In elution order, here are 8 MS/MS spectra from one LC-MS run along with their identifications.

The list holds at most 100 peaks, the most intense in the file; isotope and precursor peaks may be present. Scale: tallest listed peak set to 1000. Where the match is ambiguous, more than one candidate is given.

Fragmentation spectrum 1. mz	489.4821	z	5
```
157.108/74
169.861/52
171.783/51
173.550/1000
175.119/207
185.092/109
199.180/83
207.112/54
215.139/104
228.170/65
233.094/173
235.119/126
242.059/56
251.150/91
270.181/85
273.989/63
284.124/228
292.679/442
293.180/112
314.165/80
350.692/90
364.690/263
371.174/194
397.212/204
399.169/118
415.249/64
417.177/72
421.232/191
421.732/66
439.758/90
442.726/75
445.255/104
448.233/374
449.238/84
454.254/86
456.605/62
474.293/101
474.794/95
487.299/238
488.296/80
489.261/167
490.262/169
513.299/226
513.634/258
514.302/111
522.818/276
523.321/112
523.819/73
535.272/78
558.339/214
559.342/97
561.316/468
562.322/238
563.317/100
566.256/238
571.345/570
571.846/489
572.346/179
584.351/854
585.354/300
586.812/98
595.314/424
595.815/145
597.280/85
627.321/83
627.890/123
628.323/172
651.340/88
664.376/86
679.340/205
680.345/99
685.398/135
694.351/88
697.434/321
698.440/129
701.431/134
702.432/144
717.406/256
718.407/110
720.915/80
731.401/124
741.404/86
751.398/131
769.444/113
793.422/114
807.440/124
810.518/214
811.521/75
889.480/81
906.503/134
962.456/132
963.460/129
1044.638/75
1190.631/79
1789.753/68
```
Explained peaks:
y1-H2O	157.108
y1	175.119
internal PS	185.092
b2	228.170
internal PH	235.119
internal HL	251.150
internal PAD	284.124
y5 2+	292.679
y5 2+ 13C	293.180
b7 2+	397.212
internal LPPH	445.255
y8 2+	474.293
y8 2+ 13C	474.794
y4	487.299
y14 3+	513.299
y14 3+ 13C	513.634
y9 2+	522.818
y9 2+ 13C	523.321
y9 2+ 13C2	523.819
internal PPHLI	558.339
internal PPHLI 13C	559.342
y10 2+	571.345
y10 2+ 13C	571.846
y10 2+ 13C2	572.346
y5	584.351
y5 13C	585.354
b11 2+	595.314
b11 2+ 13C	595.815
y11 2+	627.890
b6	664.376
y12 2+	685.398
y6	697.434
y6 13C	698.440
y13 2+	720.915
y14 2+	769.444
b7	793.422
y7	810.518
y7 13C	811.521
b8-NH3	889.480
b8	906.503
y9	1044.638
Match: VKLEGHELPADLPPHLIPPSKR
ID confidence: 99%
Error: -0.2 ppm; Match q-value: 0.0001; Protein: EH domain-containing protein 1 (Ehd1, Q9WVK4); Protein positions: 510-531

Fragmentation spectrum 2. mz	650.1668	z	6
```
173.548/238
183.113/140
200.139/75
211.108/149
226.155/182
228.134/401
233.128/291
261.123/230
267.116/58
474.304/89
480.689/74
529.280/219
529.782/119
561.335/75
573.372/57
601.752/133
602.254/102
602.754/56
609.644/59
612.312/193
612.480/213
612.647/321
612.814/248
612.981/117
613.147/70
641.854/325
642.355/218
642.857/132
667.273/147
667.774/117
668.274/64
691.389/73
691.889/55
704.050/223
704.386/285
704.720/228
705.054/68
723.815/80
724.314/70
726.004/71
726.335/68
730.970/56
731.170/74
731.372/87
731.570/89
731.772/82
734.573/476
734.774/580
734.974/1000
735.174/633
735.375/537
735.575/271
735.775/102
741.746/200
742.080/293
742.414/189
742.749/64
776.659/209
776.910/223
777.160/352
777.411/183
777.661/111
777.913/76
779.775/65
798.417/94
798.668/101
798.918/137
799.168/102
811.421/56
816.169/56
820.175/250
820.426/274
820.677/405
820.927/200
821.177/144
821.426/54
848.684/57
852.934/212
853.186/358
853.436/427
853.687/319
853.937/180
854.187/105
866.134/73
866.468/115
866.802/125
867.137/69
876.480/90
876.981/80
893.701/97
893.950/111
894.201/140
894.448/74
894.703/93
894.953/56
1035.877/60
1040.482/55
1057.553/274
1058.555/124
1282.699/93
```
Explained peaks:
a2	200.139
b2-NH3	211.108
b2	228.134
y4	474.304
y9 2+	529.280
y9 2+ 13C	529.782
y5	573.372
y31 6+	612.312
y31 6+ 13C	612.480
y31 6+ 13C2	612.647
y31 6+ 13C3	612.814
y11 2+	641.854
y11 2+ 13C	642.355
y11 2+ 13C2	642.857
y12 2+	691.389
y12 2+ 13C	691.889
y18 3+	704.050
y18 3+ 13C	704.386
y18 3+ 13C2	704.720
y18 3+ 13C3	705.054
y19 3+	741.746
y19 3+ 13C	742.080
y19 3+ 13C2	742.414
y19 3+ 13C3	742.749
y22 3+	866.134
y22 3+ 13C	866.468
y22 3+ 13C2	866.802
y22 3+ 13C3	867.137
y15 2+	876.480
y15 2+ 13C	876.981
y9	1057.553
y9 13C	1058.555
y11	1282.699
Match: INPYMSSPC[Carbamidomethyl]HIEMILTEKEQIVPKPEEEVAQKK
ID confidence: 99%
Error: +0.0 ppm; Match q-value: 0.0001

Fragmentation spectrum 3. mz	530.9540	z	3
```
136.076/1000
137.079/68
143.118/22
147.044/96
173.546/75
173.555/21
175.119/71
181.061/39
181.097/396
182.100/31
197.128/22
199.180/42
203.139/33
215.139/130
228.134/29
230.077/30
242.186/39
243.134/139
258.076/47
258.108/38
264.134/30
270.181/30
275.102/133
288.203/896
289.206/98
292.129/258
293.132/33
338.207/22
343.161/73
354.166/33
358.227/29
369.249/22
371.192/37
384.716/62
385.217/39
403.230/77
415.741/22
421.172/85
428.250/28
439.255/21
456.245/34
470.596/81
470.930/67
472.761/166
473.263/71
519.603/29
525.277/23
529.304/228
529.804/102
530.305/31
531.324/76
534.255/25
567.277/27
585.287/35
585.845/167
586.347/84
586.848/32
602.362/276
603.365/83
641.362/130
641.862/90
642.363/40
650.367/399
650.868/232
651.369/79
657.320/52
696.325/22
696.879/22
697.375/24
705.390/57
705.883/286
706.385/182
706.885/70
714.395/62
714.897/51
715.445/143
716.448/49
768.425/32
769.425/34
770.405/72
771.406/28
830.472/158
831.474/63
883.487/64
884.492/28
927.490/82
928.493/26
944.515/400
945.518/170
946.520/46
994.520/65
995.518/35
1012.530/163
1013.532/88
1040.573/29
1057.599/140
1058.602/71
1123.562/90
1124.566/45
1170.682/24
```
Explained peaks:
immonium Y	136.076
immonium Y 13C	137.079
y1	175.119
internal EL-CO	215.139
internal IN	228.134
internal ND	230.077
internal EL	243.134
internal QE	258.108
a2	264.134
b2-NH3	275.102
y2	288.203
y2 13C	289.206
b2	292.129
b2 13C	293.132
internal IND	343.161
y6 2+	358.227
internal QEL	371.192
y3-H2O	385.217
y3	403.230
y7 2+	415.741
b3	421.172
internal DIAK	428.250
internal LIND	456.245
y8 2+	472.761
y8 2+ 13C	473.263
prec-NH3 3+	525.277
y9 2+	529.304
y9 2+ 13C	529.804
y9 2+ 13C2	530.305
b4	534.255
y10 2+	585.845
y10 2+ 13C	586.347
y10 2+ 13C2	586.848
y5	602.362
y5 13C	603.365
y11-H2O 2+	641.362
y11-H2O 2+ 13C	641.862
y11-H2O 2+ 13C2	642.363
y11 2+	650.367
y11 2+ 13C	650.868
y11 2+ 13C2	651.369
y12-H2O 2+	705.390
y12-NH3 2+	705.883
y12-NH3 2+ 13C	706.385
y12-NH3 2+ 13C2	706.885
y12 2+	714.395
y12 2+ 13C	714.897
y6	715.445
y6 13C	716.448
y7	830.472
y7 13C	831.474
y8-NH3	927.490
y8-NH3 13C	928.493
y8	944.515
y8 13C	945.518
y8 13C2	946.520
y9-NH3	1040.573
y9	1057.599
y9 13C	1058.602
y10	1170.682
Match: YQELINDIAKDIR
ID confidence: 99%
Error: -0.7 ppm; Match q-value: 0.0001; Protein: Ras GTPase-activating-like protein IQGAP1 (Iqgap1, Q9JKF1); Protein positions: 1478-1490

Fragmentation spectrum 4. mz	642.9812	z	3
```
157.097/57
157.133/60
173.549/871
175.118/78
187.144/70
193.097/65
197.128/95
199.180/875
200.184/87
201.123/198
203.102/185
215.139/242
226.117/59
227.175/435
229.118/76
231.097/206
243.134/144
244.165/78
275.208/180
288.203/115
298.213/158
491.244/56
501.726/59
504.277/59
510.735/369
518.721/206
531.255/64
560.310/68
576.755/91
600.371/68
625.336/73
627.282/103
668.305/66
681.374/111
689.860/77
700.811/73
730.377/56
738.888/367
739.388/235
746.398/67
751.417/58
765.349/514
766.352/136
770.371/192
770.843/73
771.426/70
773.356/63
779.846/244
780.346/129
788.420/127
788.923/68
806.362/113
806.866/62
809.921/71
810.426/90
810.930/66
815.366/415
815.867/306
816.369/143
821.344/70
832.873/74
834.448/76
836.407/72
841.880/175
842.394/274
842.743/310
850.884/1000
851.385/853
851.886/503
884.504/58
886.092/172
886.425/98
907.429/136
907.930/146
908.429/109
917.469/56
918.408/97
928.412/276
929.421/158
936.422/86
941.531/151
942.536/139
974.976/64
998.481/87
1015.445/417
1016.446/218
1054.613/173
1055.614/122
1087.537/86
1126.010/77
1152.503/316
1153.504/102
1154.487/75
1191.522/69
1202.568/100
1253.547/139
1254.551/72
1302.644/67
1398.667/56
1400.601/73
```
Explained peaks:
y1	175.118
a2	199.180
a2 13C	200.184
b2	227.175
b3	298.213
y8 2+	576.755
y9 2+	627.282
y10 2+	700.811
y5	765.349
y5 13C	766.352
y12-H2O 2+	770.843
y12 2+	779.846
y12 2+ 13C	780.346
y13-H2O 2+	806.362
y13-H2O 2+ 13C	806.866
y13 2+	815.366
y13 2+ 13C	815.867
y13 2+ 13C2	816.369
y14-H2O 2+	841.880
y14 2+	850.884
y14 2+ 13C	851.385
y14 2+ 13C2	851.886
y15 2+	907.429
y15 2+ 13C	907.930
y15 2+ 13C2	908.429
y6	928.412
y6 13C	929.421
y7	1015.445
y7 13C	1016.446
y8	1152.503
y8 13C	1153.504
y9	1253.547
y9 13C	1254.551
Match: LLAAGTFTHSYPFC[Carbamidomethyl]WR
ID confidence: 99%
Error: -1.5 ppm; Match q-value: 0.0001; Protein: Isoleucine--tRNA ligase, cytoplasmic (Iars1, Q8BU30); Protein positions: 387-402

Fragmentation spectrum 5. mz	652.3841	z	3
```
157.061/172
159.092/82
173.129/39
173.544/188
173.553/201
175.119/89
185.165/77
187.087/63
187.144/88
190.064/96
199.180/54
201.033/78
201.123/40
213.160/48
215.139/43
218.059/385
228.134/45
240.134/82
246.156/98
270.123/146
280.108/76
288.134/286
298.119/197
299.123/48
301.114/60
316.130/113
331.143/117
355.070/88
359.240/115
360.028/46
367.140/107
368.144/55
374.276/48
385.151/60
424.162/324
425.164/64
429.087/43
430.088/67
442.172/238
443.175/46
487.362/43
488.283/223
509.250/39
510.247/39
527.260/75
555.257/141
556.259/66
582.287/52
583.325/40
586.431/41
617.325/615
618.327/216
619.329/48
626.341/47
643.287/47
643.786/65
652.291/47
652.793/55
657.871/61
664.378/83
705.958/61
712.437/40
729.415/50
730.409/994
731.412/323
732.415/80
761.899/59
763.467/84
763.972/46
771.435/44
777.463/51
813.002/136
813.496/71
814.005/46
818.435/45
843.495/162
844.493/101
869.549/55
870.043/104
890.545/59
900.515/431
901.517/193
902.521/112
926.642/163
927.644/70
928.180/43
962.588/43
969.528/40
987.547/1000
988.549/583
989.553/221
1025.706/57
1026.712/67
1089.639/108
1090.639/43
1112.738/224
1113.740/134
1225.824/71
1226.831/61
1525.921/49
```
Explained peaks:
a2	190.064
b2	218.059
b3	331.143
y3	374.276
y4	487.362
y5	586.431
y13 2+	705.958
y14 2+	763.467
y14 2+ 13C	763.972
y15 2+	813.002
y16 2+	869.549
y8	926.642
y8 13C	927.644
y9	1025.706
y9 13C	1026.712
y10	1112.738
y10 13C	1113.740
y11	1225.824
y11 13C	1226.831
y14	1525.921
Match: GC[Carbamidomethyl]IVDANLSVLNLVIVKK
ID confidence: 99%
Error: +1.0 ppm; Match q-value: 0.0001; Protein: Small ribosomal subunit protein eS6 (Rps6, P62754); Protein positions: 99-116
Likely interfering peptide: EWSGLLEELAR/2 at m/z 651.84, with y1 175.119, y2 246.156, b2 316.130, y3 359.240, y4 488.283, y5 617.325, y6 730.409, y7 843.495, y8 900.515, y9 987.547

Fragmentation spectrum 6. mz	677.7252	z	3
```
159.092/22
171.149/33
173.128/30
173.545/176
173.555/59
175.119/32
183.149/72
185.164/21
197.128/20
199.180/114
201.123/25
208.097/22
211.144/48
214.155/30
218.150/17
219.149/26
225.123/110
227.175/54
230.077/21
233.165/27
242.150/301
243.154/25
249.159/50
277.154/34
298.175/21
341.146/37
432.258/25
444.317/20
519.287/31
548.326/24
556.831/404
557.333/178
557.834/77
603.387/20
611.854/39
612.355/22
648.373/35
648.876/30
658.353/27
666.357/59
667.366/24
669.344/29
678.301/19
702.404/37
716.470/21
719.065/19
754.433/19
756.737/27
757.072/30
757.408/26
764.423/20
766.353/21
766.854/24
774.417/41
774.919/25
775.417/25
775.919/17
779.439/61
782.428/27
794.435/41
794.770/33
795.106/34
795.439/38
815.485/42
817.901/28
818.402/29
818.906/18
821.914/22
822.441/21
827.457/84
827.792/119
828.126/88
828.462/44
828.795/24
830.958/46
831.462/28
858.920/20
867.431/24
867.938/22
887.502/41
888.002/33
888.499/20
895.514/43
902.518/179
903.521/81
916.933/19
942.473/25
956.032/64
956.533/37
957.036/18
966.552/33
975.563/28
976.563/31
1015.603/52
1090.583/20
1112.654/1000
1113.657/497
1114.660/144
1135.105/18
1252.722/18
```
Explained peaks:
y1	175.119
y4	432.258
y5	519.287
b5	603.387
y12 2+	658.353
y6	666.357
y6 13C	667.366
b6	716.470
y7	779.439
y9	975.563
y9 13C	976.563
y10	1090.583
b11	1252.722
Match: FKITIIPQDPVLFSGSLR
ID confidence: 90%
Error: -1.3 ppm; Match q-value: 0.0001; Protein: Multidrug resistance-associated protein 1 (Abcc1, O35379); Protein positions: 1365-1382

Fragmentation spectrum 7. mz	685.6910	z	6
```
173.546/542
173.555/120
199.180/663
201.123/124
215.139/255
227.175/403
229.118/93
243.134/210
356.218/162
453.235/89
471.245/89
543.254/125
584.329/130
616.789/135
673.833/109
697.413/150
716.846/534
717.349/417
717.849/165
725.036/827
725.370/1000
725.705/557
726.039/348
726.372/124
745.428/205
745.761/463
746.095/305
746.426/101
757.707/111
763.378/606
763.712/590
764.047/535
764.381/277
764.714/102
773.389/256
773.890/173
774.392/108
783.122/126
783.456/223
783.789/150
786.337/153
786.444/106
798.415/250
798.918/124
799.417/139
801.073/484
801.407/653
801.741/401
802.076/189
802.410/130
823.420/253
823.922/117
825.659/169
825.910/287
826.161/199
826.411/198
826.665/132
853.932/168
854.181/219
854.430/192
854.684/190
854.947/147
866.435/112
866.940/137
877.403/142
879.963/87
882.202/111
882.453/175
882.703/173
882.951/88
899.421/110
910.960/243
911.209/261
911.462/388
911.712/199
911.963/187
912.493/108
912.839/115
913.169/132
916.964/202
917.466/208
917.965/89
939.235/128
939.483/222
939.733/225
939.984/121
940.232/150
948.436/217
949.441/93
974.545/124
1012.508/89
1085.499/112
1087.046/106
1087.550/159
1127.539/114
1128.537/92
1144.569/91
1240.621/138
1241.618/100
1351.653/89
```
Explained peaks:
a2	199.180
internal IS	201.123
internal LE-CO	215.139
b2	227.175
internal LD	229.118
internal LE	243.134
b3	356.218
internal LELD	471.245
y9 2+	543.254
b5	584.329
y10 2+	616.789
b6	697.413
y12 2+	716.846
y12 2+ 13C	717.349
y12 2+ 13C2	717.849
y19 3+	725.036
y19 3+ 13C	725.370
y19 3+ 13C2	725.705
y19 3+ 13C3	726.039
y20 3+	763.378
y20 3+ 13C	763.712
y20 3+ 13C2	764.047
y20 3+ 13C3	764.381
y13 2+	773.389
y13 2+ 13C	773.890
y13 2+ 13C2	774.392
b14 2+	798.415
b14 2+ 13C	798.918
b14 2+ 13C2	799.417
y21 3+	801.073
y21 3+ 13C	801.407
y21 3+ 13C2	801.741
y21 3+ 13C3	802.076
y15 2+	866.435
y15 2+ 13C	866.940
y7	877.403
y16 2+	916.964
y16 2+ 13C	917.466
y16 2+ 13C2	917.965
y8	948.436
y8 13C	949.441
y9	1085.499
y19 2+	1087.046
y19 2+ 13C	1087.550
y20 2+	1144.569
Match: ILELDLIVRDEDGNILDPDKTSVISLFHAHEEATYK
ID confidence: 99%
Error: +0.5 ppm; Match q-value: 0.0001; Protein: Dedicator of cytokinesis protein 2 (Dock2, Q8C3J5); Protein positions: 158-193

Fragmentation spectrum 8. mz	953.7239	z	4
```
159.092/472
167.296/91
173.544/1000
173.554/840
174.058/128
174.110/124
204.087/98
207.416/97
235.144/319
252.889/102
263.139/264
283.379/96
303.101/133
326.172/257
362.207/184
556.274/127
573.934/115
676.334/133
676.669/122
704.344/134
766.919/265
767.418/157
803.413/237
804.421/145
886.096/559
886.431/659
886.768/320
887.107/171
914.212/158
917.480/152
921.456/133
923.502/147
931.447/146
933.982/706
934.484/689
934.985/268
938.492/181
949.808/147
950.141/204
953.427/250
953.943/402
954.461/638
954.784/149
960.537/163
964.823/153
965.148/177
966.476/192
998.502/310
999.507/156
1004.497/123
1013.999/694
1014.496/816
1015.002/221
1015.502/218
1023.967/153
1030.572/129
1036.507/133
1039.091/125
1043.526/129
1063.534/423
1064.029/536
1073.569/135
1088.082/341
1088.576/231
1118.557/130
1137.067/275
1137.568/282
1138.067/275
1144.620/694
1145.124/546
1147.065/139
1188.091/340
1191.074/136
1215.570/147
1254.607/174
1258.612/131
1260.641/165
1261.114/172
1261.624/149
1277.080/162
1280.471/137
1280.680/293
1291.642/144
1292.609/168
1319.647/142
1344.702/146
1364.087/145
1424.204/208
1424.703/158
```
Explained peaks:
a2	235.144
b2	263.139
internal PLD	326.172
b3	362.207
y17 3+	676.334
y17 3+ 13C	676.669
b6	803.413
b6 13C	804.421
y16 2+	933.982
y16 2+ 13C	934.484
y16 2+ 13C2	934.985
b7	966.476
y17 2+	1013.999
y17 2+ 13C	1014.496
y17 2+ 13C2	1015.002
y17 2+ 13C3	1015.502
b8	1063.534
y19 2+	1137.067
y19 2+ 13C	1137.568
y19 2+ 13C2	1138.067
b10	1291.642
Match: YVVFFFYPLDFTFVC[Carbamidomethyl]PTEIIAFSDRADEFKK
ID confidence: 90%
Error: -0.5 ppm; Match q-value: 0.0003; Protein: Peroxiredoxin-1 (Prdx1, P35700); Protein positions: 38-68

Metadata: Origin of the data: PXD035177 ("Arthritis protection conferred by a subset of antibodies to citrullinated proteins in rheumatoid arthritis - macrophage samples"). Species sampled: Mus musculus. The sample: material: macrophage protein extract; treatment: LPS stimulation overnight; dose: 500 ng/ml LPS; extract: immunoprecipitation with biotinylated monoclonal antibody. The sample was digested using trypsin. Instrument and fragmentation method: Orbitrap Fusion Lumos, HCD.